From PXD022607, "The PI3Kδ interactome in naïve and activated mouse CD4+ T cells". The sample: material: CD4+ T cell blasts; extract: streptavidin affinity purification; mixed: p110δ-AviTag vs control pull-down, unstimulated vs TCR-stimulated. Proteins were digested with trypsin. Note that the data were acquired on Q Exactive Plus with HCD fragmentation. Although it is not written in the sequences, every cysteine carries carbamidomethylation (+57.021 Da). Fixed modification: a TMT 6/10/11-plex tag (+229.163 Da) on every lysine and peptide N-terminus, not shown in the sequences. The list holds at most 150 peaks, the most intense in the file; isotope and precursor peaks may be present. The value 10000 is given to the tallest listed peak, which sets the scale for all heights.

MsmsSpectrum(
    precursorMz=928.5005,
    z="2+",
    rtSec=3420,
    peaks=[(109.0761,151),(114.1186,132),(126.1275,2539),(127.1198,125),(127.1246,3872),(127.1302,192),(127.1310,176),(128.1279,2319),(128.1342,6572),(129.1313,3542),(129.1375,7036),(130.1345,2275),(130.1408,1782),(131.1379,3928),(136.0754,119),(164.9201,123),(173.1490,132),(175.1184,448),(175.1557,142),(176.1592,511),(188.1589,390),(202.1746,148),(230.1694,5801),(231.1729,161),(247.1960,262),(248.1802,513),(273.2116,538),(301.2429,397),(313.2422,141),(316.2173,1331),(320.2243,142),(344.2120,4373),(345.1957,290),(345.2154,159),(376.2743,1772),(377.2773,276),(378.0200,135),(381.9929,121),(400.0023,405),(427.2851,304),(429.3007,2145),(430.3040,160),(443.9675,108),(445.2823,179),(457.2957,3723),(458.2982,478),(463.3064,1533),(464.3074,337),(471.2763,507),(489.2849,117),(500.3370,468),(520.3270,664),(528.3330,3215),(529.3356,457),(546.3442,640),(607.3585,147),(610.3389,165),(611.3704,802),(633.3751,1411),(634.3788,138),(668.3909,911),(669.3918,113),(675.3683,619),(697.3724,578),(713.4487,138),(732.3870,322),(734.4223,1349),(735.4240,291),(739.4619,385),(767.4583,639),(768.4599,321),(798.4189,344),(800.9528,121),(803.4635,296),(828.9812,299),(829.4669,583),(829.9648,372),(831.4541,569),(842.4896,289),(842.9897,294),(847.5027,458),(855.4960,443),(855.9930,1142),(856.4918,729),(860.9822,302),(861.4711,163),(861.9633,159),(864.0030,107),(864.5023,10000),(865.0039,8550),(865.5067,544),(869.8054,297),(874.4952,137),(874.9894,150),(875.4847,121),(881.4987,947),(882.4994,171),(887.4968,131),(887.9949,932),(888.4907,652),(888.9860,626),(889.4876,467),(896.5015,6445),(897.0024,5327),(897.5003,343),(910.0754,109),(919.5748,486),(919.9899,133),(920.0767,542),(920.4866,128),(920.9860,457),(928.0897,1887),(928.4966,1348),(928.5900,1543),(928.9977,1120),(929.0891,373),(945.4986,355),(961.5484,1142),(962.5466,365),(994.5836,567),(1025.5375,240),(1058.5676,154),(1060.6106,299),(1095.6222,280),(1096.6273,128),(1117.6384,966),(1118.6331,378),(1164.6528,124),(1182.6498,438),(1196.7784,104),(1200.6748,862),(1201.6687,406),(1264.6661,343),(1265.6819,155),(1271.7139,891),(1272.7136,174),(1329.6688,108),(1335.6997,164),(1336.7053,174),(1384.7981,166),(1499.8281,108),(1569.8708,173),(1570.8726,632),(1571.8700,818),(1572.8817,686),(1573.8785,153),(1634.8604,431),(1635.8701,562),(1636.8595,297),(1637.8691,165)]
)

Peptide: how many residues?
It contains 13 residues.

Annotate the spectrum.
y1 (376.2743), y2 (463.3064), y3 (610.3389), y4 (697.3724), y5 (798.4189), y7 (1025.5375), b1 (344.2120), b2 (457.2957), b3 (528.3330), b4 (675.3683), b5 (732.3870), b6 (831.4541), b7 (945.4986), y3-64 (546.3442), y4-64 (633.3751), y5-64 (734.4223), y6-64 (847.5027), y7-64 (961.5484), y8-64 (1060.6106), y9-64 (1117.6384), y10-64 (1264.6661), y11-64 (1335.6997), b4-64 (611.3704), b5-64 (668.3909), b6-64 (767.4583), b7-64 (881.4987), b8-64 (994.5836), a1 (316.2173), a2 (429.3007), a3 (500.3370), a6 (803.4635), precursor-64^2 (896.5015), precursor-17^2 (919.9899), precursor^2 (928.4966), cleaved tag (230.1694), reporter (126.1275), reporter (127.1198), reporter (127.1246), reporter (127.1302), reporter (127.1310), reporter (128.1279), reporter (128.1342), reporter (129.1313), reporter (129.1375), reporter (130.1345), reporter (130.1408), reporter (131.1379), cleaved tag iso1 (231.1729), b1 iso1 (345.2154), y1 iso1 (377.2773), a2 iso1 (430.3040), b2 iso1 (458.2982), y2 iso1 (464.3074), b3 iso1 (529.3356), y4-64 iso1 (634.3788), b5-64 iso1 (669.3918), y5-64 iso1 (735.4240), b6-64 iso1 (768.4599), b7-64 iso1 (882.4994), precursor-64^2 iso1 (897.0024), precursor-64^2 iso2 (897.5003), precursor-17^2 iso1 (920.4866), precursor^2 iso1 (928.9977), y7-64 iso1 (962.5466), y9-64 iso1 (1118.6331), y11-64 iso1 (1336.7053)

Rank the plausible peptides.
1. NLAM(ox)GVNLTSM(ox)SK, very high

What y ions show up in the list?
y1, y2, y3, y4, y5 and y7.